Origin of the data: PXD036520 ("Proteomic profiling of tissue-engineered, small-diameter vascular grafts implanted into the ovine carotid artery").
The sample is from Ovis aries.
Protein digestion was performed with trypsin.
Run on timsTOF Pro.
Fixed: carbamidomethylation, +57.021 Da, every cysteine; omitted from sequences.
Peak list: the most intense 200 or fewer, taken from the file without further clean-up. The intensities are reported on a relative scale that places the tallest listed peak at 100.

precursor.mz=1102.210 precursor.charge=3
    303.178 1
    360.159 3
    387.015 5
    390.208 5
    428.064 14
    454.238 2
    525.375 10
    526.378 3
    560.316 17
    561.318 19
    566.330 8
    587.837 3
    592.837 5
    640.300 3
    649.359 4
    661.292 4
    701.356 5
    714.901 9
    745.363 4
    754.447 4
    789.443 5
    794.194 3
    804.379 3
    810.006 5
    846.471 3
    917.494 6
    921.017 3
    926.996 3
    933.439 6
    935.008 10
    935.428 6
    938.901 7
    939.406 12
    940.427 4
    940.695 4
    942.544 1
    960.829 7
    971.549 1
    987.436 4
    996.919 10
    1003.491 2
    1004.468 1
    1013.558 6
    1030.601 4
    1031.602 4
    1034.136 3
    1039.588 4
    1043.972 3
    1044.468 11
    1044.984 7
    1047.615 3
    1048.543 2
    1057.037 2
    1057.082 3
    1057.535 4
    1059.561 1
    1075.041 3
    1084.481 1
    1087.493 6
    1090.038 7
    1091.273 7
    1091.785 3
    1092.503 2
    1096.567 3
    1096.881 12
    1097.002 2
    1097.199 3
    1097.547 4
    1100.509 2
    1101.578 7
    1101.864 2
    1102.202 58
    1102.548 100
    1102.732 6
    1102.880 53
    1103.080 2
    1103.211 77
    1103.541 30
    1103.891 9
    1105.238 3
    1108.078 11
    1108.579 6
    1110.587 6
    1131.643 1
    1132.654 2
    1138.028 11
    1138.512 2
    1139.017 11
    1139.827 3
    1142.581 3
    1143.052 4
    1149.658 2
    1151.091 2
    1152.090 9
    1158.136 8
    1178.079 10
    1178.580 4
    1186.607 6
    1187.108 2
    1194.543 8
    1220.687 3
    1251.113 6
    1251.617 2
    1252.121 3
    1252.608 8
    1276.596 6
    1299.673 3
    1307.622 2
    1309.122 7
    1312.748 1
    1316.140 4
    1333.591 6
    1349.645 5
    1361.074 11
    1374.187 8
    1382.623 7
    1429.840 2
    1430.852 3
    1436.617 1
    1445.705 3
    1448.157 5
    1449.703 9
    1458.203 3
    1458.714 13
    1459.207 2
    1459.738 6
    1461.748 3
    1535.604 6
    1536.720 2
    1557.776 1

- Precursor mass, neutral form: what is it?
  3303.608 Da, calculated as (m/z − 1.00728) × 3.

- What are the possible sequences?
  ALKVLDNYLTSPLPDEVDETSAEDEGISQR (prob. 0.99)

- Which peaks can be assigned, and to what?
  y2 +QR (303.178) | y3 +S (390.208) | y5 +GI (560.316) | y7 +DE (804.379) | y8 +E (933.439) | y9 +A (1004.468) | y12^2 +ETS (661.292) | y13 +D (1436.617) | y17^2 (938.901) | y19^2 +PL (1043.972) | y20^2 +S (1087.493) | y21^2 +T (1138.028) | y22^2 +L (1194.543) | b5 (525.375) | b7 +DN (754.447) | b8 +Y (917.494) | b9 +L (1030.601) | b10 +T (1131.643) | b10^2 (566.330) | b13^2 +SPL (714.901) | b17^2 (935.008) | b19^2 +DE (1057.037) | b21^2 +TS (1151.091) | b22^2 +A (1186.607) | b23^2 +E (1251.113) | b27^2 (1458.203) | y9-NH3 (987.436) | b9-NH3 (1013.558) | b12-H2O^2 (649.359) | b19-NH3^2 (1048.543) | b21-NH3^2 (1142.581) | b22-NH3^2 (1178.079) | b27-NH3^2 (1449.703) | prec^3 (1102.202) | b5 iso1 (526.378) | y17^2 iso1 (939.406) | b9 iso1 (1031.602) | b19^2 iso1 (1057.535) | b10 iso1 (1132.654) | b22-NH3^2 iso1 (1178.580) | b22^2 iso1 (1187.108) | b23^2 iso1 (1251.617) | b23^2 iso2 (1252.121)

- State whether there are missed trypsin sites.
  No cut occurred after K3, so the count is 1.

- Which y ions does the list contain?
  y2, y3, y5, y7, y8, y9, y12, y13, y17, y19, y20, y21 and y22.

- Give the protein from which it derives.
  Chloride intracellular channel protein (JEQ12_010493, A0A6P3ENU0), residues 136 to 165.

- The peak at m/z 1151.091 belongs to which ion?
  Ion: b21^2. m/z: 1151.091. Corresponds to the first 21 residues (ALKVLDNYLTSPLPDEVDETS), charge 2+.